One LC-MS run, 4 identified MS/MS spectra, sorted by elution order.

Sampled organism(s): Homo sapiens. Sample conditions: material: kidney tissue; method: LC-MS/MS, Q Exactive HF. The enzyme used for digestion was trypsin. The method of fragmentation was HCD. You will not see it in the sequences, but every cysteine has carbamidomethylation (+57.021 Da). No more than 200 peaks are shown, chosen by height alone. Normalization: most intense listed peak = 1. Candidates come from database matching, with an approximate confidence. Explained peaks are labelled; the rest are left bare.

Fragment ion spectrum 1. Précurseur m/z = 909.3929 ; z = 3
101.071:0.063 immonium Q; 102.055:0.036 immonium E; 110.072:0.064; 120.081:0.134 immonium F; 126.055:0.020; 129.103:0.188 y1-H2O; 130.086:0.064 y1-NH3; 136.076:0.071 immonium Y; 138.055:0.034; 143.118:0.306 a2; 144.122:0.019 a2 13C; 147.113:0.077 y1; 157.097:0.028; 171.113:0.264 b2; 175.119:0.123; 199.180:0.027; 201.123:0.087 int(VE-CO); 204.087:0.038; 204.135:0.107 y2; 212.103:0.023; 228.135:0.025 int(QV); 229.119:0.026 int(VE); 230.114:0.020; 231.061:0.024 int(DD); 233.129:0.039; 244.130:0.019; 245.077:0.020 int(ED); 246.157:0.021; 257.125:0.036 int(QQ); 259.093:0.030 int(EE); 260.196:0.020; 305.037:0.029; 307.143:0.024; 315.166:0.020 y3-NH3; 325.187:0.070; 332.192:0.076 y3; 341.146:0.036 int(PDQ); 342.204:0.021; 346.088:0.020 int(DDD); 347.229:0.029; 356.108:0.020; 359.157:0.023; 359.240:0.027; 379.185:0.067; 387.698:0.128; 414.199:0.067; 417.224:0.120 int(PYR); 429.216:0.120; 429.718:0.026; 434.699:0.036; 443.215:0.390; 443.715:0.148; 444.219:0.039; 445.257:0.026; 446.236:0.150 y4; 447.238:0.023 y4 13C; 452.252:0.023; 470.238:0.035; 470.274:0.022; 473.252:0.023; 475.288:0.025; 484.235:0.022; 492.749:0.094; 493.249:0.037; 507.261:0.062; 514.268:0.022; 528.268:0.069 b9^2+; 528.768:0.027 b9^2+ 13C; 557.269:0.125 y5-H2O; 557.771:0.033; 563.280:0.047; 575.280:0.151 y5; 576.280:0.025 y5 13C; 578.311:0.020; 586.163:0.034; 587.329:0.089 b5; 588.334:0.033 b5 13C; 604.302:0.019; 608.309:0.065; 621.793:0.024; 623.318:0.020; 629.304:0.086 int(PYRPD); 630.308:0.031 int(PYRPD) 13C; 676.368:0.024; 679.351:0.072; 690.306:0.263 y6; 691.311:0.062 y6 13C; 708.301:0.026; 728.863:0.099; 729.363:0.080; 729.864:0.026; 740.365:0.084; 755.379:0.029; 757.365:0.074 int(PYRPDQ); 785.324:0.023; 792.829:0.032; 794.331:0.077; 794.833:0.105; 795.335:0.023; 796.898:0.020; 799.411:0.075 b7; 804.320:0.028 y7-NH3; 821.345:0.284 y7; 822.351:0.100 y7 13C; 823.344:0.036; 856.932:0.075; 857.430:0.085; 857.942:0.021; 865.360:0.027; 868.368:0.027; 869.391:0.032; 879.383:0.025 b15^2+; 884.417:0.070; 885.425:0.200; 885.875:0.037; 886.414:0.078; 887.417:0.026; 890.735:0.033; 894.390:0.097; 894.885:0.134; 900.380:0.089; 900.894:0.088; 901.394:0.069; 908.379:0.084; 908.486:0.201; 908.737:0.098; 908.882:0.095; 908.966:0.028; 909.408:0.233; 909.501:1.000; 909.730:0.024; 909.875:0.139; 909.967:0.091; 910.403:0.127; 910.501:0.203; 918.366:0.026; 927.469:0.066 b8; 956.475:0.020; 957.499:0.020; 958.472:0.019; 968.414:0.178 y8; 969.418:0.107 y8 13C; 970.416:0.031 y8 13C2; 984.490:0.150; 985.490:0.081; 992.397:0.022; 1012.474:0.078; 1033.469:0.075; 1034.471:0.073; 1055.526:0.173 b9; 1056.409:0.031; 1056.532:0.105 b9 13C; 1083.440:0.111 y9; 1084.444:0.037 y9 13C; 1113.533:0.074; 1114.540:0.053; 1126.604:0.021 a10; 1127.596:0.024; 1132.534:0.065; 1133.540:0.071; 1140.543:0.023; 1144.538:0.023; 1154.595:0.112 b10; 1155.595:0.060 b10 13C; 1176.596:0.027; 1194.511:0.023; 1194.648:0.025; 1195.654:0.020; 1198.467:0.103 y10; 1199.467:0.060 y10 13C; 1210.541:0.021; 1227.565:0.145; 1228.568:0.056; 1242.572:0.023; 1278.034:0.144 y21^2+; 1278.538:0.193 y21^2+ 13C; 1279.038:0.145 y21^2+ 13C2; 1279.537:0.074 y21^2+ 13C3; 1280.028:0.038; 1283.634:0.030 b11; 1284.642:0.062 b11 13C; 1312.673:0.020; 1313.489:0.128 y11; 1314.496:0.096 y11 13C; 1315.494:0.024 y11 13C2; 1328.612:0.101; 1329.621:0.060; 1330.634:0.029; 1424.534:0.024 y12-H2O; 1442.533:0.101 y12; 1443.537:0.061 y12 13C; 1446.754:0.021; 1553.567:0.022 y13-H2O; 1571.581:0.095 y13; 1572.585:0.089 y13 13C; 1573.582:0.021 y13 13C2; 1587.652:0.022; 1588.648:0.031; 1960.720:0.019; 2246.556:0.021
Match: VAPYRPDQQVEEDDDFMDENQGK via the M+1 peak
Confidence: fairly high
Molecular formula: C114H169N31O45S
Source protein: Transcription elongation factor SPT6 (SUPT6H, Q7KZ85)
Taxon: Homo sapiens

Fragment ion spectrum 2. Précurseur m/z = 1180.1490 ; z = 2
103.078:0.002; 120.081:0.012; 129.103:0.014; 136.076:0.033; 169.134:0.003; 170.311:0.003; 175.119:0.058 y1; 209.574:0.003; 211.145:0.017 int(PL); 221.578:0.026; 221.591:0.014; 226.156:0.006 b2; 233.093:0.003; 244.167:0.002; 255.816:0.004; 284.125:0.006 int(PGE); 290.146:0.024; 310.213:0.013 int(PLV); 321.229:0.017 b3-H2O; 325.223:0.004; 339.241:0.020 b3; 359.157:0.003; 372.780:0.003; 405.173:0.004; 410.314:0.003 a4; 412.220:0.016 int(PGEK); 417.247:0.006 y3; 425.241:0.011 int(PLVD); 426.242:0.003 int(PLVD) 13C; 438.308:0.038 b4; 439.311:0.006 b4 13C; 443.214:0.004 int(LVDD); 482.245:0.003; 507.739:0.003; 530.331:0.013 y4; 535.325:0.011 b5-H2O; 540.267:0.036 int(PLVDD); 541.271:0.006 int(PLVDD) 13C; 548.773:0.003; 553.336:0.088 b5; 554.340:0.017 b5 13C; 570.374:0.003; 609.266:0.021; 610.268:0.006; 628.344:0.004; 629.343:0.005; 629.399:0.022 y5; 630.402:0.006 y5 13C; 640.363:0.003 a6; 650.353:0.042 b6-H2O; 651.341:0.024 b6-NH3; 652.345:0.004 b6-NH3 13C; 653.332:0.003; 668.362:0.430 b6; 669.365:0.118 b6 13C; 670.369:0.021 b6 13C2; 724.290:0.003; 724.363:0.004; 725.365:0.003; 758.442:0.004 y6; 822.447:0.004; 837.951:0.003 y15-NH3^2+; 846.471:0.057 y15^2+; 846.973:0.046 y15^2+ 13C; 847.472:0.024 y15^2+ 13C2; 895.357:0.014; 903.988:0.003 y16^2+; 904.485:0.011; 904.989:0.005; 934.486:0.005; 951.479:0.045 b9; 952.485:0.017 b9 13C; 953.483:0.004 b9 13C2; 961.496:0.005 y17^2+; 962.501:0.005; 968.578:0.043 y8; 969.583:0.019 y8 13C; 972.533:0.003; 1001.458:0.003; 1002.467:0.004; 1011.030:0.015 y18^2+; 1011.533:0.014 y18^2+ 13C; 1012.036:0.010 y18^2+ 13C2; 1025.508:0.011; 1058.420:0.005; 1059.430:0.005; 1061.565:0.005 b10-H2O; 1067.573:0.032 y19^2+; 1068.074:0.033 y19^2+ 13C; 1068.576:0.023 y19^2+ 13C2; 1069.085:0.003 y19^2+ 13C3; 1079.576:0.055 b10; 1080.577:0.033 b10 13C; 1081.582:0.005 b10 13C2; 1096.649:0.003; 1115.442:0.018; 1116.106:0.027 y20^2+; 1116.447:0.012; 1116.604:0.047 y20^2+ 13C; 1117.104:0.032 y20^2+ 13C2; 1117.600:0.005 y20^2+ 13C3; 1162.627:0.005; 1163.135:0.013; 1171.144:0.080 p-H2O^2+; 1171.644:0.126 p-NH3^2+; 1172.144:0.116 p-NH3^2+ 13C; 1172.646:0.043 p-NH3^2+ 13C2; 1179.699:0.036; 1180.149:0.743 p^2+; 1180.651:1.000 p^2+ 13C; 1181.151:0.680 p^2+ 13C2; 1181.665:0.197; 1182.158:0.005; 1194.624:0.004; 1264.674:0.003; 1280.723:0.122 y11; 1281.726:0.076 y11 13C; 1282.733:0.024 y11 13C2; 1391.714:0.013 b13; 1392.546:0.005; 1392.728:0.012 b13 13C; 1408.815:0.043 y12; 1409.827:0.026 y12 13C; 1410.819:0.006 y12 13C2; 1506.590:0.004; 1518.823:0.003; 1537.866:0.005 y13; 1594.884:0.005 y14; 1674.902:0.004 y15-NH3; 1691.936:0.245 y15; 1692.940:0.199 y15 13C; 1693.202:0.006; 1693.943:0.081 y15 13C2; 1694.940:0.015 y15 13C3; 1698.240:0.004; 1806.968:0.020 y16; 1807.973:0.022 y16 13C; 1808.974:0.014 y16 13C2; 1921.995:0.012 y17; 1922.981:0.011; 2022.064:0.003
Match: KPLVDDPGEKPSQPIEVLLER
Confidence: high
Molecular formula: C105H175N27O34
Error: +1.7 ppm
Source protein: Vinexin (SORBS3, O60504)
Taxon: Homo sapiens

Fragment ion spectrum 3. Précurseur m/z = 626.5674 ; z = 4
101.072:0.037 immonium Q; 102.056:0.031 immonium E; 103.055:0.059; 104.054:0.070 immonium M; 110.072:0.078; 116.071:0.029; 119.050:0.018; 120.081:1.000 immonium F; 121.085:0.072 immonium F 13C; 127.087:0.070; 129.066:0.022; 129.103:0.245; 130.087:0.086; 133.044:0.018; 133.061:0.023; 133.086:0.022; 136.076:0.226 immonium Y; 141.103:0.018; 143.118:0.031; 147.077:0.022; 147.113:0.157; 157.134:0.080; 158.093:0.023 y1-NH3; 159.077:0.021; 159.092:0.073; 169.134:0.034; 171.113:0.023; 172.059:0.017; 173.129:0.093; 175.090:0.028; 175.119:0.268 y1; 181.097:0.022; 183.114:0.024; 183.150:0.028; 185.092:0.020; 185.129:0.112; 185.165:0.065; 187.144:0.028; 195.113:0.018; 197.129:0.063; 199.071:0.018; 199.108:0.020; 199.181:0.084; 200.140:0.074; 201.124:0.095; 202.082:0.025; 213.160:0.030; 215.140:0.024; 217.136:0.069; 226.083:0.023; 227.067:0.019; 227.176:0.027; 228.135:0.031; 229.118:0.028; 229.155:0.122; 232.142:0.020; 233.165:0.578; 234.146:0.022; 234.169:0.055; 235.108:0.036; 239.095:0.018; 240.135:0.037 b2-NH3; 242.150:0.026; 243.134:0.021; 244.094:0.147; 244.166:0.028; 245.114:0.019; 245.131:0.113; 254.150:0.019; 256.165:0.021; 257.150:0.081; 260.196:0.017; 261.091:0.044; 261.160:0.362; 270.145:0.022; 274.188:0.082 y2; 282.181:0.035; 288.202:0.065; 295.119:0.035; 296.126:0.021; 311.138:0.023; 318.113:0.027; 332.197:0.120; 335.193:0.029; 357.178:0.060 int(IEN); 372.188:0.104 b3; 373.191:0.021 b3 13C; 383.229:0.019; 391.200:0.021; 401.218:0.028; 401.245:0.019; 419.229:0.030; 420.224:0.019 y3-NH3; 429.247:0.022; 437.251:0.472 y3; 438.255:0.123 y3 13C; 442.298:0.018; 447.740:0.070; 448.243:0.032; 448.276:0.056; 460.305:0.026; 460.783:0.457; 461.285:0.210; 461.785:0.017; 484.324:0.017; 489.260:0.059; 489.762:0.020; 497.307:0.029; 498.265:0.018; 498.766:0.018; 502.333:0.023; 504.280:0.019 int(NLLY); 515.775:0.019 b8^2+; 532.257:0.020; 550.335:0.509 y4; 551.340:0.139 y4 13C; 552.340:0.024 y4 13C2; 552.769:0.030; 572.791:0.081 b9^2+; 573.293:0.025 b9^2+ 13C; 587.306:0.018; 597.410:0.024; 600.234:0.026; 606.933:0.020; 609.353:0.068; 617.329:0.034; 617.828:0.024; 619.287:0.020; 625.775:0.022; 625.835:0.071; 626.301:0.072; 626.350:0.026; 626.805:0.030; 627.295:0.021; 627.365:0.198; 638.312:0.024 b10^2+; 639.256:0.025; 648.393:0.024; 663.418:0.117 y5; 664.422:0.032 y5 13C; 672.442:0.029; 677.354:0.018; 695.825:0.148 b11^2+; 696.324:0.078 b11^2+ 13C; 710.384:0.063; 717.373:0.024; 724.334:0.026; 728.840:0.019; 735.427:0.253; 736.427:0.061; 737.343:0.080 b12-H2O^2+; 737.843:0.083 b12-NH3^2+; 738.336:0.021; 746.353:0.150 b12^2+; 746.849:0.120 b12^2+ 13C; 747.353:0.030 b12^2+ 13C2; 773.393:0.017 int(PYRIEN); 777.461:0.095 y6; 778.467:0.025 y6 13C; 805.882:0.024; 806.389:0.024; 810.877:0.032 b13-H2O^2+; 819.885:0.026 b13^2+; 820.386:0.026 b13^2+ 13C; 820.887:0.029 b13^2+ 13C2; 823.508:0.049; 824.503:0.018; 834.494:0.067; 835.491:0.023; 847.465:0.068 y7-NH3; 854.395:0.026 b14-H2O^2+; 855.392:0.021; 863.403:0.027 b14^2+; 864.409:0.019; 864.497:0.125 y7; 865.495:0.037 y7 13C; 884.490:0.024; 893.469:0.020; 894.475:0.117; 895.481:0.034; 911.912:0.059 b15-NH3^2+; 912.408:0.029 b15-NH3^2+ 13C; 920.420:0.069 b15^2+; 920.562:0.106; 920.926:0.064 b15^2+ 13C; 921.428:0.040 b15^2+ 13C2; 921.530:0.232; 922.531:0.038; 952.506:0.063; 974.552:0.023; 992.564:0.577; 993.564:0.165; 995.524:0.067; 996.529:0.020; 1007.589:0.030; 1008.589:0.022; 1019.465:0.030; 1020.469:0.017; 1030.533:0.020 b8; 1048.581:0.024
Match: KQDPYRIENMDTFSNLLYVR via the M+1 peak
Confidence: fairly high
Molecular formula: C111H172N30O34S
Source protein: Cell division cycle protein 23 homolog (CDC23, Q9UJX2)
Taxon: Homo sapiens

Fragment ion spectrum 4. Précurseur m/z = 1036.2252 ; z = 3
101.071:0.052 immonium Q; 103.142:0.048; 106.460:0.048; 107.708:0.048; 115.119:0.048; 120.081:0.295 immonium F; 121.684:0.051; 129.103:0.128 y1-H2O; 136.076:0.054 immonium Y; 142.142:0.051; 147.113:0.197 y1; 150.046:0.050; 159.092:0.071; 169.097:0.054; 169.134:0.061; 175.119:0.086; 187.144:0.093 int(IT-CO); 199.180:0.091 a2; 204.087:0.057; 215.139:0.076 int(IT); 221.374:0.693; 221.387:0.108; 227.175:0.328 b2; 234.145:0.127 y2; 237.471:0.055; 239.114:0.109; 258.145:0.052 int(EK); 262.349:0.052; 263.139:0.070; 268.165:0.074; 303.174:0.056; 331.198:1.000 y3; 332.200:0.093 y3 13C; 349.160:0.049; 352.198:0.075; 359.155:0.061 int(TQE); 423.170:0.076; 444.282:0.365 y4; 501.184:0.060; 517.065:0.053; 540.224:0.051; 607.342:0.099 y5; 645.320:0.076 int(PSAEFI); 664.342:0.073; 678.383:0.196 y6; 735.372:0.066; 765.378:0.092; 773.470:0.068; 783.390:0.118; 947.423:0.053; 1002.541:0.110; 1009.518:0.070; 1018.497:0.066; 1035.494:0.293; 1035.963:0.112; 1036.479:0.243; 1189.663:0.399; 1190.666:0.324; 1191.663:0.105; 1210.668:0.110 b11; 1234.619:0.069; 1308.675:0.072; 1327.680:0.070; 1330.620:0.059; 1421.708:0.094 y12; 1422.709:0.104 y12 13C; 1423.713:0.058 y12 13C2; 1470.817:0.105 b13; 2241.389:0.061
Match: ILITQEKPSAEFITLNDCLQLAYLPSK via the M+1 peak
Confidence: fairly high
Molecular formula: C141H229N33O43S
Source protein: WD repeat-containing protein 11 (WDR11, Q9BZH6)
Taxon: Homo sapiens